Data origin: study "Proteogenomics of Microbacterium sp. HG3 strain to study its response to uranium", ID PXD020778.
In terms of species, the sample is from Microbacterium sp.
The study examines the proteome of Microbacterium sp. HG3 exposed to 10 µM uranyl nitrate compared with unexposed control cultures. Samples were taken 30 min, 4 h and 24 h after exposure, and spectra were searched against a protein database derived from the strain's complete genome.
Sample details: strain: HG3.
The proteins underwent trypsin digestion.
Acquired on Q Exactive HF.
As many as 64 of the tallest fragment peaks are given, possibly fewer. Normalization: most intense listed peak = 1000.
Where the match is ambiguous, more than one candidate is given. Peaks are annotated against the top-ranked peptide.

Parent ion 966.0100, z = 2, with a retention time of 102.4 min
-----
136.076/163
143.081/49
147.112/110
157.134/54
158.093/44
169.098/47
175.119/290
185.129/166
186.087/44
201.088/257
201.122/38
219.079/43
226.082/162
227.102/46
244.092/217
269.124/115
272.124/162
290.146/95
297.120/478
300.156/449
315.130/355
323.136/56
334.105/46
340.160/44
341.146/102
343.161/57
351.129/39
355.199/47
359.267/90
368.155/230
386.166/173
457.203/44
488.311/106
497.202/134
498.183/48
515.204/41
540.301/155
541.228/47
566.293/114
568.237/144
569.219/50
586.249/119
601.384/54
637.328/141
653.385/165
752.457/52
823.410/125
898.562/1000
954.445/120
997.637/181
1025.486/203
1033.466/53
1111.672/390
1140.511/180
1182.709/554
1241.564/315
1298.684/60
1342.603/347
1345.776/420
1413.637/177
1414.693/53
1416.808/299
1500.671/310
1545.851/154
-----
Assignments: 147.112: y1 +K, 359.267: y3 +IV, 488.311: y4 +E, 601.384: y5 +L, 898.562: y8 +PSL, 997.637: y9 +V, 1111.672: y10 +N, 1182.709: y11 +A, 1345.776: y12 +Y, 1416.808: y13 +A, 1545.851: y14 +E, 244.092: b2 +EN, 315.130: b3 +A, 386.166: b4 +A, 515.204: b5 +E, 586.249: b6 +A, 1033.466: b10, 226.082: b2-H2O, 297.120: b3-H2O, 368.155: b4-H2O, 497.202: b5-H2O, 498.183: b5-NH3, 568.237: b6-H2O, 569.219: b6-NH3, 143.081: int. AA, 158.093: int. NA-CO, 186.087: int. NA, 201.088: int. AE, 201.122: int. SL, 272.124: int. AAE, 343.161: int. AAEA, 540.301: int. PSLLE, 653.385: int. PSLLEI, 136.076: imm(Y)
First choice: ENAAEAYANVPSLLEIVK (99%)
Calculated monoisotopic mass: 1930.0048 Da
Mass error: +0.4 ppm